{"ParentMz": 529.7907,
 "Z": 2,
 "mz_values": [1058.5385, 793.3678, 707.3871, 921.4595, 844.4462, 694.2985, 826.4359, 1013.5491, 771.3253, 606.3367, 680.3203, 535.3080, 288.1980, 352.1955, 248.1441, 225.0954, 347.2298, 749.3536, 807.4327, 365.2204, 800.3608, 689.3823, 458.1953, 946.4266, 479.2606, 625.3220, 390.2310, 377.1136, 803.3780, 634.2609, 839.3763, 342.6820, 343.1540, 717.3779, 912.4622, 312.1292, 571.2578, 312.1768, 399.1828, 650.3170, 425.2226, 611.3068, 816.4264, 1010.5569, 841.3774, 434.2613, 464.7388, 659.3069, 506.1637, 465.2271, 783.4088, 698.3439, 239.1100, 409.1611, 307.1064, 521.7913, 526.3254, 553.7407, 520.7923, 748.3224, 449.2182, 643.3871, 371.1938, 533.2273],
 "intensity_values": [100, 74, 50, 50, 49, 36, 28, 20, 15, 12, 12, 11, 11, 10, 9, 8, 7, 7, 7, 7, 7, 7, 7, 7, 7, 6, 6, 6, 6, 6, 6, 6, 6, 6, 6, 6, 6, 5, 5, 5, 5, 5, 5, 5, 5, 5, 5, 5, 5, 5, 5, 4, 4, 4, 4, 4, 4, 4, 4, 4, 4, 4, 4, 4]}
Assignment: TLHTATSLSK (99%)
Modified residues: none; Formula: C45H79N13O16; Matched intensity: 28%; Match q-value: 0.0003; Taxon: Mus musculus
Peak assignments:
347.2298: y3+
352.1955: b3+
434.2613: y4+
479.2606: y9++
520.7923: prec-H2O++
535.3080: y5+
606.3367: y6+
625.3220: b6+
689.3823: y7-H2O+
707.3871: y7+
807.4327: b8-H2O+
826.4359: y8-H2O+
844.4462: y8+
912.4622: b9+

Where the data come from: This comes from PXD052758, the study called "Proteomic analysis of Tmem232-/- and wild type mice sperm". The sample was obtained from Mus musculus. The sample: material: sperm from caudal epididymis; time: 8 weeks old; multiplexed genotypes: Tmem232 knockout and wild type. Digested with trypsin. Acquisition instrument: timsTOF Pro. Multiply charged fragments may be listed at their singly charged m/z, since the data were charge-deconvoluted.